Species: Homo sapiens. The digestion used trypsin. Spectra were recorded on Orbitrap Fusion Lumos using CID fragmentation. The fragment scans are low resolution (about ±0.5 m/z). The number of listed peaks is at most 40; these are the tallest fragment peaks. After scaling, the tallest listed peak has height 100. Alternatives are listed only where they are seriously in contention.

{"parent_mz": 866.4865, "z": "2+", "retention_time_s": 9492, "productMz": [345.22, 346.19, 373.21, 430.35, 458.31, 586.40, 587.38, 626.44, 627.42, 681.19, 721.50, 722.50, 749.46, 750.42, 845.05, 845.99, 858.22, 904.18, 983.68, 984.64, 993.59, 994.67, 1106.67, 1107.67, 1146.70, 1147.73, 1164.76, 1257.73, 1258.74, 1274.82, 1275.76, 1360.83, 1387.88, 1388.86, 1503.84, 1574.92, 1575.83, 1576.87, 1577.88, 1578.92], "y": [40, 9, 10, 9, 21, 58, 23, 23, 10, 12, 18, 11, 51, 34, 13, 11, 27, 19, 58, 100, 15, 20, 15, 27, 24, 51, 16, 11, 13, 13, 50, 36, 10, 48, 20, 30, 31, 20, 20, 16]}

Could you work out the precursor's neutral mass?
Using (m/z − 1.00728) × 2, the mass is 1730.958 Da.

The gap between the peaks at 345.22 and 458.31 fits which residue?
That is a gap of 113.09, so it matches leucine or isoleucine (L/I) (residue mass 113.08).

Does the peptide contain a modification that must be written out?
Yes. Mods: a TMT 6/10/11-plex tag on the N-terminus.

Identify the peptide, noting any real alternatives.
1) (+229.16)-DIQYPFLGPVPTR | 0.99

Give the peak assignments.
{"y9": 983.68, "b3": 586.40, "b4": 749.46, "b1": 345.22, "y10": 1146.70, "b3 isotope": 587.38, "y6": 626.44, "b2": 458.31, "a4 or y7-H2O": 721.50, "b7": 1106.67, "b6": 993.59, "y11": 1274.82, "y11-NH3": 1257.73, "y3": 373.21, "y12": 1387.88, "y6 isotope": 627.42, "a2": 430.35}